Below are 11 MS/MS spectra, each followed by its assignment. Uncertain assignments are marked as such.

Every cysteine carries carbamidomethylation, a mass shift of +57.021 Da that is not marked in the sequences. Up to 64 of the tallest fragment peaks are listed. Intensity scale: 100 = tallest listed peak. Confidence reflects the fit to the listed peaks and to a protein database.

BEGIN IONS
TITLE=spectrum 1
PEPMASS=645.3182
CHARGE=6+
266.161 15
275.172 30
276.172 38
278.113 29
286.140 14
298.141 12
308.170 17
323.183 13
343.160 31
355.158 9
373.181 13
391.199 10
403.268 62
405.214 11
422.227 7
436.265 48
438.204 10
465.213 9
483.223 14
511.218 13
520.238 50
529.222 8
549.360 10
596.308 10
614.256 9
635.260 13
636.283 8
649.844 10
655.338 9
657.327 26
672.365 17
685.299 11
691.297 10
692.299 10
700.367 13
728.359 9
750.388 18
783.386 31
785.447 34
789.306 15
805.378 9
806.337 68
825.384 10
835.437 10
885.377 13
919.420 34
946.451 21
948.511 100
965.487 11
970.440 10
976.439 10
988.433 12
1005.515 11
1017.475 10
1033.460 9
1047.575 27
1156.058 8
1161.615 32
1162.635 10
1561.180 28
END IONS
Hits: not identified

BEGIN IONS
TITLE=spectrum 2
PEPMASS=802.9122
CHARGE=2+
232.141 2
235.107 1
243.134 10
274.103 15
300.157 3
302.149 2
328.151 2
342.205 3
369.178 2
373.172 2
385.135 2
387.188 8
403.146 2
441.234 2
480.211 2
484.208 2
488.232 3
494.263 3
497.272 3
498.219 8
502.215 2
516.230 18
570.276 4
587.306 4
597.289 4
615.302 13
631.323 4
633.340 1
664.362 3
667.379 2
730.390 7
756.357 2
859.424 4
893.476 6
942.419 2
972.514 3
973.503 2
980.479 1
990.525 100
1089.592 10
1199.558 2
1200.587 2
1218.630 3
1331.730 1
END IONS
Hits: not identified

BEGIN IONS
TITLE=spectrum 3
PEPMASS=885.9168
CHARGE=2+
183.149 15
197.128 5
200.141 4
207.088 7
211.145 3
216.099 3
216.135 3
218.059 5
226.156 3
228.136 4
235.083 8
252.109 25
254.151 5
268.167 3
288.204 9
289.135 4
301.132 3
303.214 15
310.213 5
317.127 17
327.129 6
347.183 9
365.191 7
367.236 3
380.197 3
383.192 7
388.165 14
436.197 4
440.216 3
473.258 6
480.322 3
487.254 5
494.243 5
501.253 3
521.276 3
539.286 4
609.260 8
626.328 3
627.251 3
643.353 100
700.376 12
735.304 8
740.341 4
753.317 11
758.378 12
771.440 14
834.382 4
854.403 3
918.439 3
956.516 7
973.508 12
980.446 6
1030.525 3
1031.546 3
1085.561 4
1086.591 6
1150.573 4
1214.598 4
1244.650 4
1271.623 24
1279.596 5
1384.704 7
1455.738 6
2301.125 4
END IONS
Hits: not identified

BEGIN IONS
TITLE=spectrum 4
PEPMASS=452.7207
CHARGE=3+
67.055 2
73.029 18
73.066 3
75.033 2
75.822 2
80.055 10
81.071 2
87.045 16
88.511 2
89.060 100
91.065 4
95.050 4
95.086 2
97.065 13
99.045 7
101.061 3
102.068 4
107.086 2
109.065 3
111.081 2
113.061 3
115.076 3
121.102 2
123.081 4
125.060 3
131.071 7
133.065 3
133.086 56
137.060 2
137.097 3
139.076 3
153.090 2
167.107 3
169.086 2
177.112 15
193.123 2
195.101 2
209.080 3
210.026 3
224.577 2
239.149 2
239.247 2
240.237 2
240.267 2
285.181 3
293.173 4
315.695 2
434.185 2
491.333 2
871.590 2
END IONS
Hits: no confident match

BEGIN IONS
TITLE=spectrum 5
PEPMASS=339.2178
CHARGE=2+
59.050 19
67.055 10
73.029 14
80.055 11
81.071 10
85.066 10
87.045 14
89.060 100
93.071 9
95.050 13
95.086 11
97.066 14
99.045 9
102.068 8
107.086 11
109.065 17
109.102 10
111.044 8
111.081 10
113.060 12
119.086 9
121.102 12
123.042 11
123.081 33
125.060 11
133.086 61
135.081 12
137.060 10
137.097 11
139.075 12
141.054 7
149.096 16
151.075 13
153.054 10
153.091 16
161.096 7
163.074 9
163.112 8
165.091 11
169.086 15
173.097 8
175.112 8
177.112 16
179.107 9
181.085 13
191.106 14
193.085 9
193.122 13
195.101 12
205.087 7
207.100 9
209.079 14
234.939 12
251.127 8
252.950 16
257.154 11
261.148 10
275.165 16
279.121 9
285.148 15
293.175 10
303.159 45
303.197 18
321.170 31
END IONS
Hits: no peptide assigned

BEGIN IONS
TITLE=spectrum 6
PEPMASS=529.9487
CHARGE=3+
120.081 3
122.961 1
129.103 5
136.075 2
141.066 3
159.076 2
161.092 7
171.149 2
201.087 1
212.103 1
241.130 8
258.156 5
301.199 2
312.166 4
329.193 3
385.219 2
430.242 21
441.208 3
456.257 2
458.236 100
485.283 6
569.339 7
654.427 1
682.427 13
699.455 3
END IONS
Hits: {"RVEALLKEGDSAGTAA": "90%"}
Precursor error: -1.3 ppm | Intensity explained: 17%
Peak annotations: y2 (161.092), b3 (385.219), b4 (456.257), b5 (569.339), b6 (682.427), b2-NH3^2 (120.081), a6 (654.427)

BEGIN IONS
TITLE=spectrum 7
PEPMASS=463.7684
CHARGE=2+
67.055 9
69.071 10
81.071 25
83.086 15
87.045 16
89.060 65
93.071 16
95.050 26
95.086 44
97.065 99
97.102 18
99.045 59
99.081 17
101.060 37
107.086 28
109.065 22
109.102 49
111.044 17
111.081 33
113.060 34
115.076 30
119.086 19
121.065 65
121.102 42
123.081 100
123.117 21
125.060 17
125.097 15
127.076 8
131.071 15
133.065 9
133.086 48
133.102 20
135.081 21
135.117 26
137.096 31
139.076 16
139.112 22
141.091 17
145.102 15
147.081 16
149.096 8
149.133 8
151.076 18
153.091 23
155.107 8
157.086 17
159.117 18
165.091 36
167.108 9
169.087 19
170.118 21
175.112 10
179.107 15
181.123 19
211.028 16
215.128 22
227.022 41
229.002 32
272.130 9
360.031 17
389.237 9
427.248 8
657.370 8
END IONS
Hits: no confident match

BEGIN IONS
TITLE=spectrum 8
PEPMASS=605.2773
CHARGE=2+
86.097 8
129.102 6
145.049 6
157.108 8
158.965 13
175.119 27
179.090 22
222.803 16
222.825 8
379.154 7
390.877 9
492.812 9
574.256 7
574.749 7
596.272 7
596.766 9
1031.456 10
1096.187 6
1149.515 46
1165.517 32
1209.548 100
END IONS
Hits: not identified

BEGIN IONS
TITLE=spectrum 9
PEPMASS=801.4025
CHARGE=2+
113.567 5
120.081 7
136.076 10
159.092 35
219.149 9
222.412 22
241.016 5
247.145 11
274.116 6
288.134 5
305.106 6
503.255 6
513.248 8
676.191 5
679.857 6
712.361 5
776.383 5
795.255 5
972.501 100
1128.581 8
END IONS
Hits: no reliable match

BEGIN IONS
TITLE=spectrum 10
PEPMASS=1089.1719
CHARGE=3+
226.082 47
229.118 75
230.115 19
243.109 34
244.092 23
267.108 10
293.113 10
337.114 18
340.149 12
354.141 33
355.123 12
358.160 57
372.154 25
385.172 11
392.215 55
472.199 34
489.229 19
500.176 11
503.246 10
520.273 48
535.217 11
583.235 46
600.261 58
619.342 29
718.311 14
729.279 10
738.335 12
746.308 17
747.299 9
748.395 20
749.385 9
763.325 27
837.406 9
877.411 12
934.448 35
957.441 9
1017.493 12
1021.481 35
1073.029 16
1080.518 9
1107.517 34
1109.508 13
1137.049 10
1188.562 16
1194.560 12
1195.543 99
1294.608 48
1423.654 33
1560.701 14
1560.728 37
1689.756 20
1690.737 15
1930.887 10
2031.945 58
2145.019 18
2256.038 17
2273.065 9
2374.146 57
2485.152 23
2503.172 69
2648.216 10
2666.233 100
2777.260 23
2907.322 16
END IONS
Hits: unknown

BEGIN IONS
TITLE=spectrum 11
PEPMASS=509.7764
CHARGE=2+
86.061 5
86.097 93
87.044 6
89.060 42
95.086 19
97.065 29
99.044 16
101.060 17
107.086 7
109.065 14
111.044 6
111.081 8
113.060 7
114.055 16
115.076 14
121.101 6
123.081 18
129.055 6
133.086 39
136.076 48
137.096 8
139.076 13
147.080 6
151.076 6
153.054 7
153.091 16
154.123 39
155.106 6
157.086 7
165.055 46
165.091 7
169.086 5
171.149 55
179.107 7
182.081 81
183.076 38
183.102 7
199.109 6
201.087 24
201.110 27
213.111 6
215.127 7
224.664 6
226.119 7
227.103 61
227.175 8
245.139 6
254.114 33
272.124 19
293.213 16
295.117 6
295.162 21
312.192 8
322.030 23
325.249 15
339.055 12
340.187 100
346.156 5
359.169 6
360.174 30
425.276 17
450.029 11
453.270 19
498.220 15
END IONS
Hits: unidentified

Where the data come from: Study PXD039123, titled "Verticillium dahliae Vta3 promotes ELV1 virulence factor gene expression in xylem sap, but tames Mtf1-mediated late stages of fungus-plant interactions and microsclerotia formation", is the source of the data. The sample comes from Verticillium dahliae JR2. The study examines how the transcription factor Vta3 of the tomato wilt fungus Verticillium dahliae controls virulence genes and the regulator Mtf1. For proteomics, GFP-Trap pull-downs from the wild type, a free-GFP strain and a Vta3-GFP strain tested whether Mtf1 co-purifies with Vta3. Mycelium grown 5 days in potato dextrose medium; protein extraction, GFP-Trap agarose pull-down, chloroform-methanol extraction, trypsin digest with RapiGest, StageTip cleanup; nanoLC-MS/MS on Q Exactive HF (HCD), MaxQuant/Perseus label-free analysis. Protein digestion was performed with trypsin. Instrument of acquisition: Q Exactive HF. Processing: isotope clusters collapsed and converted to charge 1; other peaks left as measured.